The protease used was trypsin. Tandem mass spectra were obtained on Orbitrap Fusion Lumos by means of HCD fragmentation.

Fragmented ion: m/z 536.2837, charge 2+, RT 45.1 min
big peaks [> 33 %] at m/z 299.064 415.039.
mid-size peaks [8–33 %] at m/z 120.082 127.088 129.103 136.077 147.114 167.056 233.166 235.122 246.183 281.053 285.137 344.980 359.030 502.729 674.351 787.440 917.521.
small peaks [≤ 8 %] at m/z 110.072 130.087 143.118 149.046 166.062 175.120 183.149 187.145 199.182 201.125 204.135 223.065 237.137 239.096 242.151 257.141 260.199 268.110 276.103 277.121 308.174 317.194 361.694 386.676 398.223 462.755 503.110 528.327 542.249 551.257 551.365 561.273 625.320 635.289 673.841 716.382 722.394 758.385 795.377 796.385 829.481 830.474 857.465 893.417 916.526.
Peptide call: FHILEN[Deamidated]AAR, probable
PTMs: deamidation on N6; Theoretical neutral mass: 1070.5509 Da; Explained intensity: 19%; Bonds covered: 6 of 8; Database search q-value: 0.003; Observed mass: 1070.553 Da; Stretches of unproven order: E5-N6
Fragment matches: 110.072 -> Imm-H | 120.082 -> Imm-F | 175.120 -> y1 | 257.141 -> a2 | 285.137 -> b2 | 317.194 -> y3 | 398.223 -> b3 | 462.755 -> y8^2 | 561.273 -> y5 | 674.351 -> y6 | 787.440 -> y7